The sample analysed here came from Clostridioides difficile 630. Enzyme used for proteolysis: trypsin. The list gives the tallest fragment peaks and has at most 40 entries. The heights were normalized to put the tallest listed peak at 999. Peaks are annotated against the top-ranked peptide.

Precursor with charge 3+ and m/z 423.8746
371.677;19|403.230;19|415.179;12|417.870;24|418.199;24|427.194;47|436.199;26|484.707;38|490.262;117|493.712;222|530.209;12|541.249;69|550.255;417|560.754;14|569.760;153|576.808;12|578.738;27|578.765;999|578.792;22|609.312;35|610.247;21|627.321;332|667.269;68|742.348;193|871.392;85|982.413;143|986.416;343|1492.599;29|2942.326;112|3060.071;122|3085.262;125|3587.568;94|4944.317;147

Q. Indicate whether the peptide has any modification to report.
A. No, nothing to report.

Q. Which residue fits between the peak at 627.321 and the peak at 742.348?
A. With a residue mass of 115.027, aspartate (D) matches the gap of 115.027.

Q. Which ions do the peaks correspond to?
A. y3 at 403.230, y4 at 490.262, y5 at 627.321, y6 at 742.348, y6++ at 371.677, y7 at 871.392, y7++ at 436.199, y8 at 986.416, y8++ at 493.712, y9++ at 550.255, y10++ at 578.765, y5-H2O at 609.312, y7-H2O++ at 427.194, y8-H2O++ at 484.707, y9-H2O++ at 541.249, y10-H2O++ at 569.760, prec-H2O+++ at 417.870, prec-NH3+++ at 418.199, internal-GIDE at 415.179

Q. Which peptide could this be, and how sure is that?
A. IGIDEDHSVER
Conf.: 0.99